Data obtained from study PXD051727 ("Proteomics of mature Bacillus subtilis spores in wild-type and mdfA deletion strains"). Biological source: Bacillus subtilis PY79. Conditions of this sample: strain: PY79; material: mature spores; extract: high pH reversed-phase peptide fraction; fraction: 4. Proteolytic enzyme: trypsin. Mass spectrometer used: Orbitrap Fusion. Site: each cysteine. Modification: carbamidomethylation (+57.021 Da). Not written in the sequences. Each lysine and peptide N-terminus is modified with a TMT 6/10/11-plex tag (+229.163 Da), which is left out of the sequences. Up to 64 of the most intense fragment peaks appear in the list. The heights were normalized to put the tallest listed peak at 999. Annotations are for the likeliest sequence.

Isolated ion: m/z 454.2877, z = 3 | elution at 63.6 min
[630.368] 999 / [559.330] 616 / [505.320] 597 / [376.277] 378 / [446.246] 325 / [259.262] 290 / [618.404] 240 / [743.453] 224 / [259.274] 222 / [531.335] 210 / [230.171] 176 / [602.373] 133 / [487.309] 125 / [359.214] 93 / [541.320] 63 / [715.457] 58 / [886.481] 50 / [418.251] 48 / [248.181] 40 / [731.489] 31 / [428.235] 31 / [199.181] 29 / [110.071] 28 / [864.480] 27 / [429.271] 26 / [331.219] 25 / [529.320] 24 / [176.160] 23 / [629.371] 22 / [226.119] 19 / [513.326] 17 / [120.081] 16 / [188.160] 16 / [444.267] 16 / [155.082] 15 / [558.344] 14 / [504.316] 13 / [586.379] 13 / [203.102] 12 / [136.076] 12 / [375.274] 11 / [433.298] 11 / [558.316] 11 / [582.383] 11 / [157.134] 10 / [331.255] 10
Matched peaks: y1 +K (376.277) | y2 +E (505.320) | y3 +L (618.404) | y4 +L (731.489) | b1 +E (359.214) | b2 +S (446.246) | b3 +L (559.330) | b4 +A (630.368) | b5 +L (743.453) | y2-H2O (487.309) | b2-H2O (428.235) | b3-H2O (541.320) | a1 (331.219) | a2 (418.251) | a3 (531.335) | a4 (602.373) | a5 (715.457) | intact tag (230.171)
Peptide matches:
1) ESLALLEK	0.99
Modifications: only the fixed ones; Formula: C56[13C]8H111N11[15N]2O18; Monoisotopic mass: 1359.8379 Da; Cleavages seen: 7 of 7; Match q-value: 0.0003; Species: Bacillus subtilis; Observed mass: 1359.841 Da; Stretches of unproven order: none